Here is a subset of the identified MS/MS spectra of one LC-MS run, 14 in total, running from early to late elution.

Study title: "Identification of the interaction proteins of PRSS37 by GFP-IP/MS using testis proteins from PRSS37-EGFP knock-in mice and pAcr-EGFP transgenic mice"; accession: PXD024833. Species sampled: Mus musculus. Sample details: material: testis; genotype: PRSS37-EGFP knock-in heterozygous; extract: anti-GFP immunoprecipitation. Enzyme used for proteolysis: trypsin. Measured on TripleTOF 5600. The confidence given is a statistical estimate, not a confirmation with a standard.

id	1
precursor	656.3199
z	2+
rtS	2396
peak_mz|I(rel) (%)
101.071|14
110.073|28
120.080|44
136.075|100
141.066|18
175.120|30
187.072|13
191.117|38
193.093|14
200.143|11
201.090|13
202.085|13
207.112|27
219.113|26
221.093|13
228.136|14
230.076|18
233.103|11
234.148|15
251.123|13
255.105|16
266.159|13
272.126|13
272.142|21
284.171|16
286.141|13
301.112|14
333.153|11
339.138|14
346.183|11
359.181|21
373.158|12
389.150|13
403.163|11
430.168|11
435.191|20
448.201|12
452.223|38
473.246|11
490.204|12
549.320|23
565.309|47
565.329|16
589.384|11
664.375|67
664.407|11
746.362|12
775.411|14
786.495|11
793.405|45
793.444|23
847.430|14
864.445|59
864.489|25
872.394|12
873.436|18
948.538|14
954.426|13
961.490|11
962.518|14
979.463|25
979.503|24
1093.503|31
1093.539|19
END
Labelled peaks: 175.120 y1+; 452.223 y3+; 565.309 y4+; 664.375 y5+; 793.405 y6+; 864.445 y7+; 979.503 y8+; 1093.539 y9+; 219.113 b2+; 333.153 b3+; 435.191 y3-NH3+; 775.411 y6-H2O+; 847.430 y7-NH3+; 961.490 y8-H2O+; 430.168 b4-H2O+; 191.117 a2+; 187.072 int. DA; 230.076 int. ND; 301.112 int. NDA; 120.080 imm(F); 136.075 imm(Y)
Top candidate: AFNDAEVLYNR
Estimated confidence: secure, 99%

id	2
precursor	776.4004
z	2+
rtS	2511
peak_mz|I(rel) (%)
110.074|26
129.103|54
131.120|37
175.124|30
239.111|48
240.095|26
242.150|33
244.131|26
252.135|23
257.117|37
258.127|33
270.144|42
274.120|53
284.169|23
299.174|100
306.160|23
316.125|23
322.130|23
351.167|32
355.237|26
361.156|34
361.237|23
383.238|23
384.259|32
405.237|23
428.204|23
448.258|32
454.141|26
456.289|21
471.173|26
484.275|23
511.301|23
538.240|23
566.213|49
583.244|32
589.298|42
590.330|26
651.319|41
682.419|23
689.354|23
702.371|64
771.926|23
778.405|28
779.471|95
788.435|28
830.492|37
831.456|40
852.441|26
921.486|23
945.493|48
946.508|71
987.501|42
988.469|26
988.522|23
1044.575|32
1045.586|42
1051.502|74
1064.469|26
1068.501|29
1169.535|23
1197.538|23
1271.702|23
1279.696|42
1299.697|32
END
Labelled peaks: 589.298 y5+; 830.492 y7+; 945.493 y8+; 1044.575 y9+; 274.120 b2+; 361.156 b3+; 689.354 b12++
Top candidate: LC[+57.0215]SFVDKLTAQNR
Estimated confidence: probable, 90%

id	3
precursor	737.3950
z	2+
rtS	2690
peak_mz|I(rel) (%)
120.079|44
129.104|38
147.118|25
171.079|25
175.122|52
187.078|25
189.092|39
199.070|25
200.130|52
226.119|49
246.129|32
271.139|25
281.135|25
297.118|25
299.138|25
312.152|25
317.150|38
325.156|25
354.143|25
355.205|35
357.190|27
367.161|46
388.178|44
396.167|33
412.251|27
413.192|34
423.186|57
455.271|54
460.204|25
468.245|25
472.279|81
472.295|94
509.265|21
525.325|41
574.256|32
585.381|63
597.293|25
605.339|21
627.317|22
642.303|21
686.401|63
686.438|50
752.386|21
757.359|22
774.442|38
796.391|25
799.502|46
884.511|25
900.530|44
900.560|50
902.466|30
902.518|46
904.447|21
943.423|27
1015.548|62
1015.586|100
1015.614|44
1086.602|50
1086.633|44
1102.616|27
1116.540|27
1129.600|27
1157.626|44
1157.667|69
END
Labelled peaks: 175.122 y1+; 472.295 y4+; 585.381 y5+; 686.438 y6+; 799.502 y7+; 900.560 y8+; 1015.586 y9+; 1086.602 y10+; 1157.667 y11+; 189.092 b2+; 317.150 b3+; 388.178 b4+; 574.256 b6+; 455.271 y4-NH3+; 171.079 b2-H2O+; 299.138 b3-H2O+
Top candidate: TSQAADTLTIPLSR
Estimated confidence: secure, 99%

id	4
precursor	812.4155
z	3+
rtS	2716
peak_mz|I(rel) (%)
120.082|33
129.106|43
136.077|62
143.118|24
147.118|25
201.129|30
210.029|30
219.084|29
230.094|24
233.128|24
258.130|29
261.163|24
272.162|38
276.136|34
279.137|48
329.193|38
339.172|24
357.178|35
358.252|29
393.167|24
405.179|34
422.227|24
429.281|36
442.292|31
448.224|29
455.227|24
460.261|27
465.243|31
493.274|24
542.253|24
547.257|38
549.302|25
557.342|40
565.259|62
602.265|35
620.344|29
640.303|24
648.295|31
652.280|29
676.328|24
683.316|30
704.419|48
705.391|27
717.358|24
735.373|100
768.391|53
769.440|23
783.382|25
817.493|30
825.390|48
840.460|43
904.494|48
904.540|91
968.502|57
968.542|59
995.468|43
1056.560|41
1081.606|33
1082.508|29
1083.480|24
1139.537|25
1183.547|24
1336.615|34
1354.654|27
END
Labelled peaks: 493.274 y4+; 968.542 y8+; 1081.606 y9+; 272.162 b3+; 620.344 b6+; 735.373 b7+; 995.468 b9+; 1082.508 b10+; 1139.537 b11+; 1354.654 b13+; 429.281 y4-CH4SO+; 557.342 y5-CH4SO+; 817.493 y7-CH4SO+; 717.358 b7-H2O+; 1336.615 b13-H2O+; 143.118 a2+; 405.179 int. PYSG; 120.082 imm(F); 136.077 imm(Y)
Top candidate: AVTGYKDPYSGNTISLFQAM[+15.9949]KK
Estimated confidence: probable, 90%

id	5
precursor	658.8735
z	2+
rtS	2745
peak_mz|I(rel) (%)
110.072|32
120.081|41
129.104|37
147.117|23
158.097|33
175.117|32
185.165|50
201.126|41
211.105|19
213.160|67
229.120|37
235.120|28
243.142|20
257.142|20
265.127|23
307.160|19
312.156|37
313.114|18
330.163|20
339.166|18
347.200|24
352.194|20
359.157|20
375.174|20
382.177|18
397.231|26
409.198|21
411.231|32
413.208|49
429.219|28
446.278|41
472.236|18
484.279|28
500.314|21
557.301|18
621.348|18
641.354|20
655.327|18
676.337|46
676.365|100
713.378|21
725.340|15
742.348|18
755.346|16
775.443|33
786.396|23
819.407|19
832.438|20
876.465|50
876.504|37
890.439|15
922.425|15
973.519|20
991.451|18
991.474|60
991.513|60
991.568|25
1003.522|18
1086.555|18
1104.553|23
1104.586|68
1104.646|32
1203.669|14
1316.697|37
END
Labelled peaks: 175.117 y1+; 347.200 y3+; 446.278 y4+; 676.365 y6+; 775.443 y7+; 876.465 y8+; 991.513 y9+; 1104.586 y10+; 1203.669 y11+; 213.160 b2+; 557.301 y5-H2O+; 185.165 a2+
Top candidate: LVIDTVTEVTAR
Estimated confidence: secure, 99%

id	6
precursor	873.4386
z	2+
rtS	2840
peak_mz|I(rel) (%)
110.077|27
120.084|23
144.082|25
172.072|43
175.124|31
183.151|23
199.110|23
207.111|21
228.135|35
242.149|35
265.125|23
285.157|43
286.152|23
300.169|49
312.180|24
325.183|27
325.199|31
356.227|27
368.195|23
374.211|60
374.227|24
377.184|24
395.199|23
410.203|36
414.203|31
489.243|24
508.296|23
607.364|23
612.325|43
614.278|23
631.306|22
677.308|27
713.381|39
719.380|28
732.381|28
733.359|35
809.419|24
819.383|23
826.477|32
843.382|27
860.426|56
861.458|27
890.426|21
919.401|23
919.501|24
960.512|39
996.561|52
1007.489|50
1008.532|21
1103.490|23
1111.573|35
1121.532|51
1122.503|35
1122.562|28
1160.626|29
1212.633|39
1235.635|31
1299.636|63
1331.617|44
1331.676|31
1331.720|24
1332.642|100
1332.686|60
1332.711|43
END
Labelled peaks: 312.180 y2+; 612.325 y5+; 713.381 y6+; 996.561 y9+; 1111.573 y10+; 1212.633 y11+; 199.110 b2+; 809.419 y7-NH3+; 120.084 imm(F)
Top candidate: TPTFSTDGILTSVNHR
Estimated confidence: probable, 90%

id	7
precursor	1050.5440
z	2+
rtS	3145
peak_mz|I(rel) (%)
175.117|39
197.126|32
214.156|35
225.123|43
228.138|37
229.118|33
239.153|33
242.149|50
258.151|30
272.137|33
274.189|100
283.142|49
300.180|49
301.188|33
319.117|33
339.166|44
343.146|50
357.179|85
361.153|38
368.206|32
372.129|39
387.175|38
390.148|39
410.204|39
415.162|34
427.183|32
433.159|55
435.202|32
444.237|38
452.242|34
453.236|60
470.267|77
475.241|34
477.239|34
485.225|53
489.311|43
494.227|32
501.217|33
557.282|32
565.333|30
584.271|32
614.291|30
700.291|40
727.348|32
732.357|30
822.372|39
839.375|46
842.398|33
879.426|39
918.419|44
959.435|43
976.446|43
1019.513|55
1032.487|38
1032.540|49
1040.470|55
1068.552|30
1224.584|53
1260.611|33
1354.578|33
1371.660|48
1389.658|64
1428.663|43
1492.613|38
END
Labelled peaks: 489.311 y4+; 1032.540 y9+; 242.149 b2+; 357.179 b3+; 470.267 b4+; 1068.552 b9+; 258.151 y2-NH3+; 1371.660 y12-H2O+; 225.123 b2-NH3+; 339.166 b3-H2O+; 452.242 b4-H2O+; 453.236 b4-NH3+; 565.333 b5-H2O+; 214.156 a2+
Top candidate: QIDLLQEEVTENQATIQK
Estimated confidence: probable, 90%

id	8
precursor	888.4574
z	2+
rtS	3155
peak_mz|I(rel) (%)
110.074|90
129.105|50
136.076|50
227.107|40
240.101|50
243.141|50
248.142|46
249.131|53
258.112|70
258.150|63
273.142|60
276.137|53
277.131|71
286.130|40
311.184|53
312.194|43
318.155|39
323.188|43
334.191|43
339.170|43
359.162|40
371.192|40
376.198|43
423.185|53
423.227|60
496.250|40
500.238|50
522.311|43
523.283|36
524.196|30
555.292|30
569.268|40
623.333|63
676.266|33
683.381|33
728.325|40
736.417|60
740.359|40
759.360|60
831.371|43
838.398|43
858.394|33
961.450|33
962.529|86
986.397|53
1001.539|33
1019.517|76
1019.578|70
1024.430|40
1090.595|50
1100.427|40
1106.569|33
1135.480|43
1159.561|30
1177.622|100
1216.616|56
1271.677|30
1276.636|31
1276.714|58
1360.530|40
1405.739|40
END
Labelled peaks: 423.227 y3+; 623.333 y5+; 736.417 y6+; 962.529 y8+; 1090.595 y10+; 1177.622 y11+; 1276.714 y12+; 1405.739 y13+; 243.141 b2+; 371.192 b3+; 500.238 b4+; 258.150 y2-H2O+; 1001.539 y9-H2O+; 740.359 b7-NH3+
Top candidate: LEQEVSAGPELTVFEK
Estimated confidence: secure, 99%

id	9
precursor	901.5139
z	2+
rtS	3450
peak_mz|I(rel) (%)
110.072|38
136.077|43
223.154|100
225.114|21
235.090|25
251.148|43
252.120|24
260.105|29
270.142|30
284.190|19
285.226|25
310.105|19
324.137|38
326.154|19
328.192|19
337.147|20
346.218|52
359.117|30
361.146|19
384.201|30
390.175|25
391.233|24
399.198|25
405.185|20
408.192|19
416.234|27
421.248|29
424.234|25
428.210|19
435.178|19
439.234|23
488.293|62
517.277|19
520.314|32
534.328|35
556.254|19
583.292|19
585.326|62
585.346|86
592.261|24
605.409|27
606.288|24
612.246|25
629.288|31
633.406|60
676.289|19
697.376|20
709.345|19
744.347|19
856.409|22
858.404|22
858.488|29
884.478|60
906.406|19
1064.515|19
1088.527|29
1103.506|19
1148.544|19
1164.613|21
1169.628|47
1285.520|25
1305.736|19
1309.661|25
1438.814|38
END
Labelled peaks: 391.233 y3+; 488.293 y4+; 585.346 y5+; 1169.628 y11+; 1438.814 y14+; 251.148 b2+; 421.248 b4+; 633.406 b6+; 346.218 b3-H2O+; 223.154 a2+; 439.234 int. PPPF; 110.072 imm(H)
Top candidate: HIIGLVPASISEPPPFK
Estimated confidence: probable, 90%

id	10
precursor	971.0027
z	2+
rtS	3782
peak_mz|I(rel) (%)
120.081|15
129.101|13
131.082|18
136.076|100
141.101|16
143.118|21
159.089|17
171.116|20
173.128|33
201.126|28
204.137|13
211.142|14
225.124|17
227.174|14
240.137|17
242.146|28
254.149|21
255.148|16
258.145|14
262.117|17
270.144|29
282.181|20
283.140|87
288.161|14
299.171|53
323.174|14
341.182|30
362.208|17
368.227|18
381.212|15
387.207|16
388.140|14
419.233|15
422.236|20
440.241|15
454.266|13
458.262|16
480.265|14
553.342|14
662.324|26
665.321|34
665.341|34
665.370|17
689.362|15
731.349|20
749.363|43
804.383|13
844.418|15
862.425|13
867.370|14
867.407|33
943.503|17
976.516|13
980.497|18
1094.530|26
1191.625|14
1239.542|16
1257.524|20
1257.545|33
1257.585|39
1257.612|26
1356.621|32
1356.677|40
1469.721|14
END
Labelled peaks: 480.265 y4+; 665.341 y6+; 867.407 y8+; 980.497 y9+; 1094.530 y10+; 1257.585 y11+; 1356.677 y12+; 1469.721 y13+; 227.174 b2+; 454.266 b5-H2O+; 120.081 imm(F); 136.076 imm(Y)
Top candidate: ILASSLVYNISDGQFASR
Estimated confidence: secure, 99%

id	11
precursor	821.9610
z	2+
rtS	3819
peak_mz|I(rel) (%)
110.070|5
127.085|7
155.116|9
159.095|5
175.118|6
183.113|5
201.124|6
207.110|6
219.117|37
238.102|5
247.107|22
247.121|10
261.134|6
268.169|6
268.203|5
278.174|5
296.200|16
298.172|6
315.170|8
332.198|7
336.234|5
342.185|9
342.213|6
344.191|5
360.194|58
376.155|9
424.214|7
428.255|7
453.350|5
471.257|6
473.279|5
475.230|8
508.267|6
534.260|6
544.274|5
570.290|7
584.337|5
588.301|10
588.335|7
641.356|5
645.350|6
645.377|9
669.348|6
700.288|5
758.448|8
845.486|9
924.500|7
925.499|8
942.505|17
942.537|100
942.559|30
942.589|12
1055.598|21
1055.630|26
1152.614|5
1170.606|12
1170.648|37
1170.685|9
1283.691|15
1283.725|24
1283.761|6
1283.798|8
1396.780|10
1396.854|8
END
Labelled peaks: 175.118 y1+; 588.335 y5+; 645.377 y6+; 758.448 y7+; 845.486 y8+; 942.537 y9+; 1055.630 y10+; 1170.648 y11+; 1283.725 y12+; 247.107 b2+; 360.194 b3+; 473.279 b4+; 588.301 b5+; 1055.598 b10+; 925.499 y9-NH3+; 1152.614 y11-H2O+; 183.113 b2-CH4SO+; 342.185 b3-H2O+; 570.290 b5-H2O+; 219.117 a2+; 332.198 a3+; 201.124 int. SI
Top candidate: M[+15.9949]VLLDLPSIGSQVVR
Estimated confidence: secure, 99%

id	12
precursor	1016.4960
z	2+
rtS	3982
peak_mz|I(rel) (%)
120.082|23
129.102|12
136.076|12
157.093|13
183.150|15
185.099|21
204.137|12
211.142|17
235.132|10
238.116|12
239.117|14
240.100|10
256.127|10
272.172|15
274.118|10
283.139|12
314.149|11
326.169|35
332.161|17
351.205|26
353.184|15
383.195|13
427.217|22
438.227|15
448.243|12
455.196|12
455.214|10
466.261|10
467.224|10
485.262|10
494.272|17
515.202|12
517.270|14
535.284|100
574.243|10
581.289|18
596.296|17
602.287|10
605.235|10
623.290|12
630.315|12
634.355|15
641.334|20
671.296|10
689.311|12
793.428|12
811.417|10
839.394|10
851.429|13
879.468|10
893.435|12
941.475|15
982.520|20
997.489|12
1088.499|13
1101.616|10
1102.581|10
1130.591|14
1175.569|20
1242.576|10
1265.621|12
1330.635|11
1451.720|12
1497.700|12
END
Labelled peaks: 204.137 y2+; 351.205 y3+; 438.227 y4+; 535.284 y5+; 634.355 y6+; 941.475 y9+; 1175.569 y11+; 256.127 b3+; 353.184 b4+; 466.261 b5+; 581.289 b6+; 1497.700 b14+; 129.102 y1-H2O+; 517.270 y5-H2O+; 238.116 b3-H2O+; 839.394 b8-H2O+; 314.149 int. PSF-H2O; 326.169 int. PLD; 332.161 int. PSF; 455.214 int. PLDE; 689.311 int. PLDEFS; 120.082 imm(F); 136.076 imm(Y)
Top candidate: SPAPLDEFSFGSYVPSFGK
Estimated confidence: secure, 99%

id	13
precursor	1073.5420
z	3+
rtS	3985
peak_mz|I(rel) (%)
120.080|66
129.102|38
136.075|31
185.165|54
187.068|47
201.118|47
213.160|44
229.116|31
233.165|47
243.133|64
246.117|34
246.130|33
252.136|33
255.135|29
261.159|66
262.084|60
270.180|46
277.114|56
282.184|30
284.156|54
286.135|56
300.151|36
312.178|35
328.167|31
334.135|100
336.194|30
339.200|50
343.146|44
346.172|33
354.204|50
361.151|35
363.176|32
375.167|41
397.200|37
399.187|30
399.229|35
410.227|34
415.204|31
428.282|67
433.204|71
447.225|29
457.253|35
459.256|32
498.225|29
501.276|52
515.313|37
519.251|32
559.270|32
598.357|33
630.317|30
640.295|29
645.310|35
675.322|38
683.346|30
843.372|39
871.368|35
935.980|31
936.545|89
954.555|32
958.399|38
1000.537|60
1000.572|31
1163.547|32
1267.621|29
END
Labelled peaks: 428.282 y4+; 515.313 y5+; 1000.537 y9+; 935.980 y16++; 213.160 b2+; 270.180 b3+; 399.229 b4+; 129.102 y1-H2O+; 598.357 y6-CH4SO+; 936.545 y9-CH4SO+; 185.165 a2+; 120.080 imm(F)
Top candidate: LVGEFLEVTC[+57.0215]ISPTFIC[+57.0215]DHPQIM[+15.9949]SPLAK
Estimated confidence: probable, 90%

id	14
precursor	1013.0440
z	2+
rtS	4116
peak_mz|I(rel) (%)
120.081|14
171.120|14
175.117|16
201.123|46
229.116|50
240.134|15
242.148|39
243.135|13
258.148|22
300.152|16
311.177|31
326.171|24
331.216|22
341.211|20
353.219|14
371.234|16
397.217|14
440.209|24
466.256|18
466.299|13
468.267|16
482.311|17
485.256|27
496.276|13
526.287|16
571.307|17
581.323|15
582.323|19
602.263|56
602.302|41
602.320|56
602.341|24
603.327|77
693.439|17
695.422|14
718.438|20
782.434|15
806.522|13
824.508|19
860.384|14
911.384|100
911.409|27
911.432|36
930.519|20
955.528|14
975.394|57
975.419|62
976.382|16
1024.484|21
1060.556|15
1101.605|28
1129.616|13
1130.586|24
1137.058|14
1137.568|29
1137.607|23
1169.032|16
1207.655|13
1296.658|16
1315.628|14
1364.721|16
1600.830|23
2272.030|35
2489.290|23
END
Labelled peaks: 175.117 y1+; 975.394 y8+; 258.148 b3+; 371.234 b4+; 824.508 b8+; 602.263 y5-CH4SO+; 1024.484 y9-CH4SO+; 1137.568 y10-CH4SO+; 1296.658 y11-H2O+; 240.134 b3-H2O+; 353.219 b4-H2O+; 466.299 b5-H2O+; 693.439 b7-H2O+; 806.522 b8-H2O+
Top candidate: LGSILLNILIPPDM[+15.9949]PC[+57.0215]SR
Estimated confidence: probable, 90%